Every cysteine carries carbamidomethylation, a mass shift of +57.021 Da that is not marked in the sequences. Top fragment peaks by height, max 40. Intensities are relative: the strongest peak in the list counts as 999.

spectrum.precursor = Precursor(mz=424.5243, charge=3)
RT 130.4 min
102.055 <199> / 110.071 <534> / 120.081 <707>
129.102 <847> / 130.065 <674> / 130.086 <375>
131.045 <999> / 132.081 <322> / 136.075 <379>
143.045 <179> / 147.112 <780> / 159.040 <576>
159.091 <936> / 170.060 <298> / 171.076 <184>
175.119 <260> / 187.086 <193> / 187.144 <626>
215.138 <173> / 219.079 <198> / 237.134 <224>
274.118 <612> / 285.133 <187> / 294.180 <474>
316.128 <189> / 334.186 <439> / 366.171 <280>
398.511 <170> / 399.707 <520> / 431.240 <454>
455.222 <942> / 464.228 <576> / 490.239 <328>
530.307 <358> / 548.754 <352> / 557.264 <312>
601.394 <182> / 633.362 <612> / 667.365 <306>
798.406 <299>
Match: (+43.01)-DWEMHVHFK, probability 0.99
PTMs: carbamylation on the N-terminus
Chemical formula: C58H78N16O15S
Theoretical neutral mass: 1270.5553 Da
Precursor mass error: -3.3 ppm
Intensity explained: 67%
From protein: Vesicular integral-membrane protein VIP36 (LMAN2, Q12907)
Protein positions: 111-119
Observed mass: 1270.551 Da
Fragment ions:
147.112: y1
294.180: y2
431.240: y3
530.307: y4
667.365: y5
334.186: y5²⁺
798.406: y6
399.707: y6²⁺
464.228: y7²⁺
557.264: y8²⁺
159.040: b1
129.102: y1-H2O
130.086: y1-NH3
455.222: y7-H2O²⁺
548.754: y8-NH3²⁺
131.045: a1
237.134: int(HV)
285.133: int(HF)
316.128: int(WE)
102.055: imm(E)
110.071: imm(H)
120.081: imm(F)
159.091: imm(W)

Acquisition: Sample source (organism): Homo sapiens. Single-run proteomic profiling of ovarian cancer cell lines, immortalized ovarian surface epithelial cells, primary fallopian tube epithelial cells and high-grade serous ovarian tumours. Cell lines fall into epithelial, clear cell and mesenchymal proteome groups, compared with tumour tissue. Sample details: material: cell line; strain: 59M. The sample was digested using trypsin. Ion dissociation was performed by HCD.